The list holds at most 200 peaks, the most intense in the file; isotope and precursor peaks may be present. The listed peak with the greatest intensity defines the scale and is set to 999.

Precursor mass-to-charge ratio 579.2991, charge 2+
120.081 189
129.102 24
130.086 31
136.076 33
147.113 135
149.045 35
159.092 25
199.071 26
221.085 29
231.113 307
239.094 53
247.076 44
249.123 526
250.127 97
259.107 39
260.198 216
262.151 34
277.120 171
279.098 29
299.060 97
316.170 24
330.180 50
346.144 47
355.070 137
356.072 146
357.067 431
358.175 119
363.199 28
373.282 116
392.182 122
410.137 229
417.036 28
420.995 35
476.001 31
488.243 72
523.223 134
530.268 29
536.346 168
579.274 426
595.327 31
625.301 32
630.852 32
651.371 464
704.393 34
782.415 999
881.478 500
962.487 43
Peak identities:
m/z 120.08: immonium F
m/z 129.10: y1-H2O+
m/z 130.09: y1-NH3+
m/z 136.08: immonium Y
m/z 147.11: y1+
m/z 247.08: internal-MD
m/z 249.12: a2+
m/z 250.13: a2+ M+1
m/z 259.11: b2-H2O+
m/z 260.20: y2+
m/z 277.12: b2+
m/z 279.10: internal-DY
m/z 346.14: internal-VMD
m/z 358.18: b3-H2O+
m/z 373.28: y3+
m/z 392.18: internal-DYL
m/z 410.14: internal-MDY
m/z 523.22: internal-MDYL
m/z 536.35: y4+
m/z 651.37: y5+
m/z 782.42: y6+
m/z 881.48: y7+
Putative IDs:
1. EFVMDYLLK - secure, 99%
Calculated mass: 1156.5838 Da | Mass error: -0.2 ppm | Cleavages seen: 7 of 8 | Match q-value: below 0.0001 | Protein's organism: Trichoplusia ni | Measured neutral mass: 1156.584 Da | Order taken from the database: E1-F2

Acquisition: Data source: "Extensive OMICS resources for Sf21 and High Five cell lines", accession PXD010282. Species listed for the study: Spodoptera frugiperda and Trichoplusia ni. Experimental condition: strain: High Five; material: cells; extract: tryptic peptides, high pH reversed-phase prefractionated; method: MaxQuant Andromeda peak list, HCD FTMS. Digestion enzyme: trypsin. These are deconvoluted peaks, so an ion of higher charge, the precursor included, can appear at its 1+ m/z.